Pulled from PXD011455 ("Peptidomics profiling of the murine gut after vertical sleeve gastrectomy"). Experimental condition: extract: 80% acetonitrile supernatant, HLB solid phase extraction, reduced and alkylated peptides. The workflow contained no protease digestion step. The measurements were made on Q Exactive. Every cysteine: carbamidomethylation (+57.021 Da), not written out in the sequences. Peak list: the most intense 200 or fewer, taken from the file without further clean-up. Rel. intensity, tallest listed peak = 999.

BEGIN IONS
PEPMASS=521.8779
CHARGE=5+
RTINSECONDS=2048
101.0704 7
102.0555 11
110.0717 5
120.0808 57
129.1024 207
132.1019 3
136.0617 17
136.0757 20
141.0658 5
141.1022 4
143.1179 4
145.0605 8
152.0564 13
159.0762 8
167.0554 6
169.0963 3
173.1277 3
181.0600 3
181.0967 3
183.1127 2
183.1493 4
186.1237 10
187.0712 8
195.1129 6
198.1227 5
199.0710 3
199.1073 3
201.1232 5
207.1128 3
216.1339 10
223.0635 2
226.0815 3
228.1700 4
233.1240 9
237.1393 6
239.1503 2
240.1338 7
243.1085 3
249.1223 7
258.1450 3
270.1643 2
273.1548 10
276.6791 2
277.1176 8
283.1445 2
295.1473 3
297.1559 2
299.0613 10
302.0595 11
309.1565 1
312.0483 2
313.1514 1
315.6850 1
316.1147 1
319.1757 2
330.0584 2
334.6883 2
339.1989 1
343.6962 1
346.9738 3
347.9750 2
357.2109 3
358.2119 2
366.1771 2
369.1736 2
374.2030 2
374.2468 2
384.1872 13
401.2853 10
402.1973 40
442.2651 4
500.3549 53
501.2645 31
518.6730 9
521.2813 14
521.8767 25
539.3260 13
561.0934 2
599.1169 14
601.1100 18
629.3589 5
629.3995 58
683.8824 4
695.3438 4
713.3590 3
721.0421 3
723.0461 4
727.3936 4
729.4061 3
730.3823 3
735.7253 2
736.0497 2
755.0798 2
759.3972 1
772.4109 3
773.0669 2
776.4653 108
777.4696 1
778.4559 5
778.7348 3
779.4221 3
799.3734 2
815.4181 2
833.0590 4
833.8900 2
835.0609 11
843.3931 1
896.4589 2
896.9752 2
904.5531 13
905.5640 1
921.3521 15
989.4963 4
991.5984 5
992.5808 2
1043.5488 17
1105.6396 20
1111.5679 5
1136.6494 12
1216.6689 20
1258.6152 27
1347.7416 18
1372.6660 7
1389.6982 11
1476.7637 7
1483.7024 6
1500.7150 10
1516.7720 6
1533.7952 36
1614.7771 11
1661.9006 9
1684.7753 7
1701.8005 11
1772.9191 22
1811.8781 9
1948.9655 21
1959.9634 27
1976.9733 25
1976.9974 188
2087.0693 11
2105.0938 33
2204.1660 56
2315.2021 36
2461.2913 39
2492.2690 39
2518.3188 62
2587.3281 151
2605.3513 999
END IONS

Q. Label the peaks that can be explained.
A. 132.1019 (y1), 401.2853 (y3), 500.3549 (y4), 629.3995 (y5), 776.4653 (y6), 904.5531 (y7), 991.5984 (y8), 1105.6396 (y9), 1347.7416 (y11), 1476.7637 (y12), 1533.7952 (y13), 1661.9006 (y14), 1976.9974 (y17), 2105.0938 (y18), 2204.1660 (y19), 2461.2913 (y21), 2518.3188 (y22), 145.0605 (b2), 273.1548 (b3), 402.1973 (b4), 501.2645 (b5), 629.3589 (b6), 343.6962 (b7^2+), 815.4181 (b8), 1258.6152 (b12), 1372.6660 (b13), 1500.7150 (b14), 1614.7771 (b15), 1701.8005 (b16), 1976.9733 (b18), 1216.6689 (y10-NH3), 730.3823 (y12-NH3^2+), 1516.7720 (y13-NH3), 1772.9191 (y15-H2O), 2087.0693 (y18-H2O), 2315.2021 (y20-H2O), 384.1872 (b4-H2O), 334.6883 (b7-H2O^2+), 1111.5679 (b11-H2O), 1483.7024 (b14-NH3), 799.3734 (b15-NH3^2+), 1684.7753 (b16-NH3), 1811.8781 (b17-H2O), 374.2030 (a4), 1948.9655 (a18), 521.8767 (precursor^5+), 2605.3513 (precursor), 316.1147 (int(GEE)), 339.1989 (int(KEV-H2O)), 357.2109 (int(KEV)), 101.0704 (immonium Q), 102.0555 (immonium E), 120.0808 (immonium F), 777.4696 (y6 isotope), 905.5640 (y7 isotope)

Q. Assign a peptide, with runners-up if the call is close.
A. SGKEVKGEEKGENQNSKFEVRLL (prob. 99%)